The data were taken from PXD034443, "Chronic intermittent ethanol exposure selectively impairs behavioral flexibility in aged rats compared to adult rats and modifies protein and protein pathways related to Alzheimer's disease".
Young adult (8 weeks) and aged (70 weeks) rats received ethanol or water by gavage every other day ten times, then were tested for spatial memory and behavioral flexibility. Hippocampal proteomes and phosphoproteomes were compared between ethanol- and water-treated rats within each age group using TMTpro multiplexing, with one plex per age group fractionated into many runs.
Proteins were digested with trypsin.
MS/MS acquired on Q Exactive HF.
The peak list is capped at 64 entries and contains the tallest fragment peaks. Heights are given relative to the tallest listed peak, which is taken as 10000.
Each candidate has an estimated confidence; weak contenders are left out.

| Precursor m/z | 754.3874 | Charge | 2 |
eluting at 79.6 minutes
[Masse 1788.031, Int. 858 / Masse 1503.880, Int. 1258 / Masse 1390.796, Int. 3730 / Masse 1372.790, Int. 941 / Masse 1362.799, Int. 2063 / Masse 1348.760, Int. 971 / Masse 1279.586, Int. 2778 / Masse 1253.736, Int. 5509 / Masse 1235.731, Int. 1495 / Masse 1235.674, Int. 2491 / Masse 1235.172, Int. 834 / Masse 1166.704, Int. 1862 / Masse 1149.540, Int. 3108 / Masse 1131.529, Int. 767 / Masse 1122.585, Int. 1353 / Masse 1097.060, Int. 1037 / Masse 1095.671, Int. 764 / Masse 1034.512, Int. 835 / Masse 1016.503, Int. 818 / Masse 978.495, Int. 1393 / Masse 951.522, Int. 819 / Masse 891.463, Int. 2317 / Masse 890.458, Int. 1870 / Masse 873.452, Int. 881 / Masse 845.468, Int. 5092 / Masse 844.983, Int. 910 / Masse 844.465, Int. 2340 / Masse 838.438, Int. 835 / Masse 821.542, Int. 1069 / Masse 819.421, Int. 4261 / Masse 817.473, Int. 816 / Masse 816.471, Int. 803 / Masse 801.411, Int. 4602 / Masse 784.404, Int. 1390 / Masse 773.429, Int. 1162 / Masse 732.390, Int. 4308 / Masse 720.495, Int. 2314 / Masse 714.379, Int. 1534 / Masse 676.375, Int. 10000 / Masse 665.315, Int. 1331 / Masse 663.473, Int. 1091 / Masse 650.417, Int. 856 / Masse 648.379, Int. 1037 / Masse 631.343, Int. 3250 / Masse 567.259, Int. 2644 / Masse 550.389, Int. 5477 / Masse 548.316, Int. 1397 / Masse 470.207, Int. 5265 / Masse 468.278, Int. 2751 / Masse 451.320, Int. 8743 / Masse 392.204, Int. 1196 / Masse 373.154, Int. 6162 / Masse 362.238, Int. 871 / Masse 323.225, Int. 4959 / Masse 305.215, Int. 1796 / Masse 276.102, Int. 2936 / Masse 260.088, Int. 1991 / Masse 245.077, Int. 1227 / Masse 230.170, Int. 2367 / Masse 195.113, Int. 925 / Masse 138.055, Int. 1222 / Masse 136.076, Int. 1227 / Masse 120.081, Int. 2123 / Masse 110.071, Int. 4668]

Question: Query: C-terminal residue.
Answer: That is cysteine (C).

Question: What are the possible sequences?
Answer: (tmtpro)-GWQPAPPPPPC(cam)
ID confidence: confident

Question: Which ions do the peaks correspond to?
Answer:
mz,ion
276.102,y2
305.215,tag ion
362.238,b1
373.154,y3
470.207,y4
548.316,b2
567.259,y5
648.379,a3
676.375,b3
773.429,b4
816.471,a5
817.473,a5 isotope
844.465,b5

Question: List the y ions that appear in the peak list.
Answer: y2, y3, y4 and y5.

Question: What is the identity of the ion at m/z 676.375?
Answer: m/z 676.375: b3, the first 3 residues (GWQ), charge 1+.

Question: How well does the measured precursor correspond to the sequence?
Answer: By calculation the m/z is 754.3880, which means an error of -0.8 ppm.